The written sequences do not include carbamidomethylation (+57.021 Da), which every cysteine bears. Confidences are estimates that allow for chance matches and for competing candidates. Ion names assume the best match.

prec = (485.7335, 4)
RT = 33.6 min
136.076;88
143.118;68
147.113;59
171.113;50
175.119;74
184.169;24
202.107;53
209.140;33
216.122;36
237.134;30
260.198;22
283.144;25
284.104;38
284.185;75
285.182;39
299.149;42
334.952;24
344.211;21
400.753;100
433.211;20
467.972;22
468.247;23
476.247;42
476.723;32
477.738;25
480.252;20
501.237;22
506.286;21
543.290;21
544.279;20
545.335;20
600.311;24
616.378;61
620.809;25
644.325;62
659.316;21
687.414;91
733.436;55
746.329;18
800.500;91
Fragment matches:
y1 +K: 147.113
y2 +I: 260.198
y12²⁺: 746.329
y3-NH3²⁺: 202.107
b4-H2O²⁺: 216.122
a2: 171.113
Imm-Y: 136.076
Call: TPLHYAAANCHFHCIK
Probability: 0.60
Measured neutral mass: 1938.905 Da

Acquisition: Material from Mus musculus was analysed. Experimental condition: strain: C57BL/6; material: jejunum enterocytes. Protein digestion was performed with trypsin. Frag. method: HCD.